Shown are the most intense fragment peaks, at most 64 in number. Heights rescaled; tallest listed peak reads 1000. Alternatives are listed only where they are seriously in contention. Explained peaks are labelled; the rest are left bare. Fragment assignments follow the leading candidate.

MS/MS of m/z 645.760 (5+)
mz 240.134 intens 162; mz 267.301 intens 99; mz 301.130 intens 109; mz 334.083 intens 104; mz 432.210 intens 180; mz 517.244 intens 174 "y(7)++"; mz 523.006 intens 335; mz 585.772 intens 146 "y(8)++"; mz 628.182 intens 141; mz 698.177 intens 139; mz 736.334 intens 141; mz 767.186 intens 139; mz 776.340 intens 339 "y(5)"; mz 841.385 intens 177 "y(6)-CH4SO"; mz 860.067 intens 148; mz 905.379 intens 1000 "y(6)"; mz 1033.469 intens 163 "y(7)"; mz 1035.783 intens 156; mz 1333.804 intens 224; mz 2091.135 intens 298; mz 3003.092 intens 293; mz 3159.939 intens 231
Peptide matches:
#1 LRKARRKLIYEKAKHYHKEYRQM(ox)Y (0.60)
#2 other (0.40)

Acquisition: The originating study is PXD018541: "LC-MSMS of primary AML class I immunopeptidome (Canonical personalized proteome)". Source organism: Homo sapiens. Sample conditions: material: leukemic blasts; clinical group: acute myeloid leukemia; extract: MHC class I peptides. Protease treatment was omitted before the peptides were measured. Instrument: Q Exactive HF.